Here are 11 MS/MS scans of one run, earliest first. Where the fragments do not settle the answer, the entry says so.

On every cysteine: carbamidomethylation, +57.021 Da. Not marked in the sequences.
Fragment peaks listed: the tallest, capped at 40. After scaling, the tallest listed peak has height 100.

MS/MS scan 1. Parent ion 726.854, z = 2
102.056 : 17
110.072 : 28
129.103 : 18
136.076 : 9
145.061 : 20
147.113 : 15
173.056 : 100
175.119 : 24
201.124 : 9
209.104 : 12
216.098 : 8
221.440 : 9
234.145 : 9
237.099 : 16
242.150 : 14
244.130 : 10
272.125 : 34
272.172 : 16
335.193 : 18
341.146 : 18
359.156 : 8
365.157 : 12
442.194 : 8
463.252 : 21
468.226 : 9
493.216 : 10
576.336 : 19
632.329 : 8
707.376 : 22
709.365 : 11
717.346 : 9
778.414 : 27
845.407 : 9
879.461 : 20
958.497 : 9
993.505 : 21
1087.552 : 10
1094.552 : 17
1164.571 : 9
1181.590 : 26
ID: (carb)-EVSTNTAMIQTSK
Probability correct: 0.99
Modified residues: carbamylation on the N-terminus
Monoisotopic mass: 1451.6926 Da
Peak identities: 102.056 [Imm-E], 129.103 [y1-H2O], 145.061 [a1], 147.113 [y1], 173.056 [b1], 216.098 [TN internal], 234.145 [y2], 242.150 [IQ internal], 244.130 [a2], 272.125 [b2], 335.193 [y3], 341.146 [b3-H2O], 359.156 [b3], 442.194 [b4-H2O], 463.252 [y4], 576.336 [y5], 707.376 [y6], 778.414 [y7], 879.461 [y8], 993.505 [y9], 1094.552 [y10], 1181.590 [y11]

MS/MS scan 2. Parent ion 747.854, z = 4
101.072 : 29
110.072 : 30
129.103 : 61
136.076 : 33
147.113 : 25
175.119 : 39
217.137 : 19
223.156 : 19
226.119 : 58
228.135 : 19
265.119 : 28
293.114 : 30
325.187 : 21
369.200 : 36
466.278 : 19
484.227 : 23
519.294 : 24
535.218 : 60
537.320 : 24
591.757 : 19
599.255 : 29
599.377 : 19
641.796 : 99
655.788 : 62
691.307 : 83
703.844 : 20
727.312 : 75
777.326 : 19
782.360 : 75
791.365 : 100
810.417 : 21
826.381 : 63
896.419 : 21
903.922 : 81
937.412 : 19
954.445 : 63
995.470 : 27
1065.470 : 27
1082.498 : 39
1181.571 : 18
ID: RHCAYEHDIQALSPQVQQVQDDGHR at M+1
Probability correct: 0.90
Modified residues: only the fixed ones
Monoisotopic mass: 2986.3852 Da
Peak identities: 101.072 [Imm-Q], 110.072 [Imm-H], 136.076 [Imm-Y], 175.119 [y1], 226.119 [PQ internal], 228.135 [QV internal], 265.119 [YE-CO internal], 293.114 [YE internal], 325.187 [PQV internal], 369.200 [y3], 484.227 [y4], 535.218 [b8²⁺], 591.757 [b9²⁺], 599.255 [y5], 655.788 [b10²⁺], 691.307 [b11²⁺], 703.844 [y12²⁺], 727.312 [y6], 782.360 [b13-H2O²⁺], 791.365 [b13²⁺], 826.381 [y7], 903.922 [b15²⁺], 937.412 [y8-NH3], 954.445 [y8], 1065.470 [y9-NH3], 1082.498 [y9], 1181.571 [y10]

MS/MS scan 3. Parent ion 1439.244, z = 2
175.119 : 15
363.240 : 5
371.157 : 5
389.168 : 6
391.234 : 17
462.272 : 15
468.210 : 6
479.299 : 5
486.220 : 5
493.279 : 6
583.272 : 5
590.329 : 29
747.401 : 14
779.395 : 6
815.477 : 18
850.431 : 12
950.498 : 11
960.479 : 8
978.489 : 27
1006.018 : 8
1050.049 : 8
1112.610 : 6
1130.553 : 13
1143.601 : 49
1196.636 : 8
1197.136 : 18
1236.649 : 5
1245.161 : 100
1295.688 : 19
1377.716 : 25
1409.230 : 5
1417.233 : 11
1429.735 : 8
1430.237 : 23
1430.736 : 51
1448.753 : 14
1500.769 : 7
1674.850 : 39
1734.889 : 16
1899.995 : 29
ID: ASETPPPVAQPKPEAPHPGLETTLQER
Probability correct: 0.99
Modified residues: none
Monoisotopic mass: 2876.4668 Da
Peak identities: 175.119 [y1], 371.157 [b4-H2O], 389.168 [b4], 391.234 [PPPV internal], 462.272 [PPPVA internal], 468.210 [b5-H2O], 486.220 [b5], 493.279 [PPVAQ internal], 583.272 [b6], 590.329 [PPPVAQ internal], 747.401 [y6], 779.395 [b8], 850.431 [b9], 950.498 [y17²⁺], 960.479 [b10-H2O], 978.489 [b10], 1006.018 [y18-NH3²⁺], 1050.049 [y19²⁺], 1143.601 [y10], 1196.636 [y22²⁺], 1197.136 [y22²⁺+i], 1236.649 [y23-NH3²⁺], 1245.161 [y23²⁺], 1295.688 [y24²⁺], 1377.716 [y12], 1429.735 [b14], 1430.237 [precursor-H2O²⁺], 1430.736 [precursor-NH3²⁺], 1448.753 [y13], 1500.769 [b15], 1674.850 [y15], 1734.889 [b17], 1899.995 [y17]

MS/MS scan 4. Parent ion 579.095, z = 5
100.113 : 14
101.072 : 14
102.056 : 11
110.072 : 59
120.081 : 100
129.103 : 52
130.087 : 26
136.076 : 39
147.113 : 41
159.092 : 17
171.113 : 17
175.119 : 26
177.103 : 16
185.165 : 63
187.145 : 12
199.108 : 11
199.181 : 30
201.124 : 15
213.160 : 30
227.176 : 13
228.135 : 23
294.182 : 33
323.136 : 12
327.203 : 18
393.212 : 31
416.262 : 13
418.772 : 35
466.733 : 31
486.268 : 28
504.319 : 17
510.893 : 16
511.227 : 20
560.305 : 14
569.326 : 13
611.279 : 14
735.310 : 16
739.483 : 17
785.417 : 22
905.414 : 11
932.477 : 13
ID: IVQTYHVNMAGTNPYTTITPQEINGK at M+1
Probability correct: 0.60
Peak identities: 101.072 [Imm-Q], 102.056 [Imm-E], 110.072 [Imm-H], 129.103 [y1-H2O], 130.087 [y1-NH3], 136.076 [Imm-Y], 147.113 [y1], 185.165 [a2], 213.160 [b2], 393.212 [y7²⁺], 560.305 [y5], 785.417 [y7]

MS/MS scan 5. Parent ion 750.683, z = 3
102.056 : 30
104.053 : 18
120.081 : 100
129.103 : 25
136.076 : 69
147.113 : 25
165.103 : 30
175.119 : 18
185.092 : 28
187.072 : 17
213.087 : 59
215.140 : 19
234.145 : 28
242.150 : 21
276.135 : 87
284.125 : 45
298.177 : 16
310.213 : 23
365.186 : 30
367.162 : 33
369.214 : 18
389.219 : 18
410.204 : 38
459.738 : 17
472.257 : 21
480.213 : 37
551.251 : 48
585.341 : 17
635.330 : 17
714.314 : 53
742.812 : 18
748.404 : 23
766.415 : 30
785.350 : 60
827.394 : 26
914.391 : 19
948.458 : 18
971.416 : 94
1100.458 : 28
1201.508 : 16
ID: FQLTLYPDATEGEAYADMSK
Probability correct: 0.99
Modified residues: none
Monoisotopic mass: 2249.0198 Da
Peak identities: 102.056 [Imm-E], 104.053 [Imm-M], 120.081 [Imm-F], 129.103 [y1-H2O], 136.076 [Imm-Y], 147.113 [y1], 185.092 [PD-CO internal], 187.072 [DA internal], 213.087 [PD internal], 215.140 [LT internal], 234.145 [y2], 242.150 [QL internal], 276.135 [b2], 284.125 [PDA internal], 365.186 [y3], 389.219 [b3], 472.257 [b4-H2O], 480.213 [y4], 551.251 [y5], 585.341 [b5-H2O], 714.314 [y6], 742.812 [y14²⁺], 748.404 [b6-H2O], 766.415 [b6], 785.350 [y7], 914.391 [y8], 971.416 [y9], 1100.458 [y10], 1201.508 [y11]

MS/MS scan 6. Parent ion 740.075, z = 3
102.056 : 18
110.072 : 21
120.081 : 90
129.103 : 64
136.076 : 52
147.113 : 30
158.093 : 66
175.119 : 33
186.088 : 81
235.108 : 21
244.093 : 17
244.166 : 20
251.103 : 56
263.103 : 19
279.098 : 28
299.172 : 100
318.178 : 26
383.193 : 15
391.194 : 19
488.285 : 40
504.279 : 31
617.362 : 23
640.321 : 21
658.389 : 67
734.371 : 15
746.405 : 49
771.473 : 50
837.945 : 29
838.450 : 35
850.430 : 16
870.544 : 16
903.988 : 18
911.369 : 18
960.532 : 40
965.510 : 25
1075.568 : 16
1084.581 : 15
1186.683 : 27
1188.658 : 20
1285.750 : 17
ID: NAIIDDYKVTSQVLGLGINGK
Probability correct: 0.99
Modified residues: none
Monoisotopic mass: 2217.2005 Da
Peak identities: 129.103 [y1-H2O], 136.076 [Imm-Y], 147.113 [y1], 158.093 [a2], 186.088 [b2], 251.103 [DY-CO internal], 279.098 [DY internal], 299.172 [b3], 318.178 [y3], 488.285 [y5], 658.389 [y7], 771.473 [y8], 870.544 [y9], 903.988 [y17²⁺], 960.532 [y18²⁺], 1186.683 [y12], 1285.750 [y13]

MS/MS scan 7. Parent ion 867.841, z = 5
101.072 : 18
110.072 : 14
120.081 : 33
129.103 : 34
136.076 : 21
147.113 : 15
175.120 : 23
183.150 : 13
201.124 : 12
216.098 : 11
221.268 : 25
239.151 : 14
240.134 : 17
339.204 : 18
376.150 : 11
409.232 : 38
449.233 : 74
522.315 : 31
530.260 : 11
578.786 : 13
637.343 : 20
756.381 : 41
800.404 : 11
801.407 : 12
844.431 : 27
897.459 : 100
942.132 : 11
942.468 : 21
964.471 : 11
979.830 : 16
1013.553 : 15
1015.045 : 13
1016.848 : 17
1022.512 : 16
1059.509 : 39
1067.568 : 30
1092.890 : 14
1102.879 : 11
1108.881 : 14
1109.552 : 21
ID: KQPFEDVTNPLQIMYSVSQGHRPVINEESLPYDIPHR at M+1
Probability correct: 0.90
Modified residues: none
Monoisotopic mass: 4333.1590 Da
Peak identities: 101.072 [Imm-Q], 110.072 [Imm-H], 120.081 [Imm-F], 136.076 [Imm-Y], 175.120 [y1], 201.124 [VT internal], 216.098 [TN internal], 239.151 [b2-H2O], 240.134 [b2-NH3], 339.204 [PLQ internal], 376.150 [PYD internal], 409.232 [y3], 449.233 [y7²⁺], 522.315 [y4], 530.260 [b9²⁺], 578.786 [b10²⁺], 637.343 [y5], 800.404 [y6], 801.407 [y6+i], 844.431 [b7], 897.459 [y7], 942.132 [y24³⁺], 942.468 [y24³⁺+i], 979.830 [y25³⁺], 1022.512 [y26³⁺], 1059.509 [b9], 1108.881 [b29³⁺]

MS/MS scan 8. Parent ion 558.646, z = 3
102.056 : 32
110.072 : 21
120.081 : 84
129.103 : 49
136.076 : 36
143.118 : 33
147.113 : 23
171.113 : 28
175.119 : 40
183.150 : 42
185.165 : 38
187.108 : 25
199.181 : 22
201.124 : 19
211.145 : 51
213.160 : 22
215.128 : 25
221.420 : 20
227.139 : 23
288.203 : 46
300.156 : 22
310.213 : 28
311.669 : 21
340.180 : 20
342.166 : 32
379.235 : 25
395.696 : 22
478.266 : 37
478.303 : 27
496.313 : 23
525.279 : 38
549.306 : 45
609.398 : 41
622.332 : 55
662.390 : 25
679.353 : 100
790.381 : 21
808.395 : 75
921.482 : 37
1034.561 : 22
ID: (carb)-TPLVSVLLEGPPHSGK
Probability correct: 0.90
Modified residues: carbamylation on the N-terminus
Monoisotopic mass: 1672.9148 Da
Peak identities: 102.056 [Imm-E], 110.072 [Imm-H], 129.103 [y1-H2O], 147.113 [y1], 187.108 [y2-NH3], 300.156 [LEG internal], 310.213 [PLV internal], 311.669 [y6²⁺], 340.180 [y7²⁺], 395.696 [y8-H2O²⁺], 496.313 [PLVSV internal], 525.279 [y5], 609.398 [PLVSVL internal], 622.332 [y6], 679.353 [y7], 790.381 [y8-H2O], 808.395 [y8], 921.482 [y9], 1034.561 [y10]

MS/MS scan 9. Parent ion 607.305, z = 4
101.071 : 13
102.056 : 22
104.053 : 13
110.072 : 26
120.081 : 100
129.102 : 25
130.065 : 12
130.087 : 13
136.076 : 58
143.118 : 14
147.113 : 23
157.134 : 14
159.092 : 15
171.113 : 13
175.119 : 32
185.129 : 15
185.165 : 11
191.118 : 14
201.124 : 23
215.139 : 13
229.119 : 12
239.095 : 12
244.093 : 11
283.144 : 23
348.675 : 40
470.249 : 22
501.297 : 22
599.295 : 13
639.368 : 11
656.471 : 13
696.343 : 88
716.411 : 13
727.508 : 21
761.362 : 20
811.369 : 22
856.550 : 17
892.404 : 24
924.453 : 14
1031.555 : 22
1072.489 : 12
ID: FYAEHLMPTLQGLLDPESAHR at M+1
Probability correct: 0.90
Modified residues: none
Monoisotopic mass: 2424.1896 Da
Peak identities: 101.071 [Imm-Q], 102.056 [Imm-E], 104.053 [Imm-M], 110.072 [Imm-H], 120.081 [Imm-F], 136.076 [Imm-Y], 143.118 [GL-CO internal], 171.113 [GL internal], 175.119 [y1], 201.124 [LD-CO internal], 215.139 [TL internal], 229.119 [LD internal], 283.144 [a2], 348.675 [y6²⁺], 470.249 [y4], 599.295 [y5], 696.343 [y6], 761.362 [b6], 811.369 [y7], 892.404 [b7], 924.453 [y8], 1072.489 [b9-H2O]

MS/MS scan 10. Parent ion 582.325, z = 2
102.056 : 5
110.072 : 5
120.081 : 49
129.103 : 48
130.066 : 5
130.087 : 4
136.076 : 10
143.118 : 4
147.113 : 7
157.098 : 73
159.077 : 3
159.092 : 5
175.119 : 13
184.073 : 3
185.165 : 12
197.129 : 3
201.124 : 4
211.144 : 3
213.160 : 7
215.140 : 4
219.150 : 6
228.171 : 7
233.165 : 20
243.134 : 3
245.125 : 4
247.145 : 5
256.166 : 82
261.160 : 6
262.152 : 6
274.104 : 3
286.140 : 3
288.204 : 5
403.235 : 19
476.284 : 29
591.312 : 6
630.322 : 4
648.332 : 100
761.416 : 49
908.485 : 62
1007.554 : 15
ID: (carb)-LVFIGDTLSR
Probability correct: 0.99
Modified residues: carbamylation on the N-terminus
Monoisotopic mass: 1162.6346 Da
Peak identities: 120.081 [Imm-F], 129.103 [a1], 157.098 [b1], 175.119 [y1], 197.129 [TL-H2O internal], 201.124 [LS internal], 215.140 [TL internal], 219.150 [VF-CO internal], 228.171 [a2], 233.165 [FI-CO internal], 245.125 [y2-NH3], 247.145 [VF internal], 256.166 [b2], 261.160 [FI internal], 262.152 [y2], 274.104 [GDT internal], 286.140 [IGD internal], 403.235 [b3], 476.284 [y4], 591.312 [y5], 630.322 [y6-H2O], 648.332 [y6], 761.416 [y7], 908.485 [y8], 1007.554 [y9]

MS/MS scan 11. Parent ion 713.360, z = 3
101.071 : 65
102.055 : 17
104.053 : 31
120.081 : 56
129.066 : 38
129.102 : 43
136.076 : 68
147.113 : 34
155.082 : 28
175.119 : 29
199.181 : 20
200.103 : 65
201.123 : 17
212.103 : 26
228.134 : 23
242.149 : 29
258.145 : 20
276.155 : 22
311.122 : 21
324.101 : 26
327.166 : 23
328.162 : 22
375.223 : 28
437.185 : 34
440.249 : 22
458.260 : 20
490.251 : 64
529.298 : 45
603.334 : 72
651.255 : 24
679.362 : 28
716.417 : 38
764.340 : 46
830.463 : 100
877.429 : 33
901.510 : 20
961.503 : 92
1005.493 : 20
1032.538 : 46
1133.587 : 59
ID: GAAQCYLLQTAMNLLDVEK
Probability correct: 0.99
Modified residues: only the fixed ones
Monoisotopic mass: 2137.0548 Da
Peak identities: 101.071 [a2], 102.055 [Imm-E], 104.053 [Imm-M], 129.066 [b2], 129.102 [y1-H2O], 136.076 [Imm-Y], 147.113 [y1], 200.103 [b3], 228.134 [NL internal], 242.149 [LQ internal], 258.145 [y2-H2O], 276.155 [y2], 324.101 [CY internal], 328.162 [b4], 375.223 [y3], 437.185 [CYL internal], 490.251 [y4], 603.334 [y5], 651.255 [b6], 716.417 [y6], 764.340 [b7], 830.463 [y7], 877.429 [b8], 961.503 [y8], 1032.538 [y9], 1133.587 [y10]

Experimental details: In terms of species, the sample is from Homo sapiens. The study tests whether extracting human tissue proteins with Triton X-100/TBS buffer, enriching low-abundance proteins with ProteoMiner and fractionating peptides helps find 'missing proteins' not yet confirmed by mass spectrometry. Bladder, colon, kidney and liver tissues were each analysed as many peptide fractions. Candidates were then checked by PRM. Recorded for this sample: material: bladder tissue; method: LC-MS/MS, Q Exactive HF. Enzyme used for proteolysis: trypsin. How were the ions fragmented? By HCD.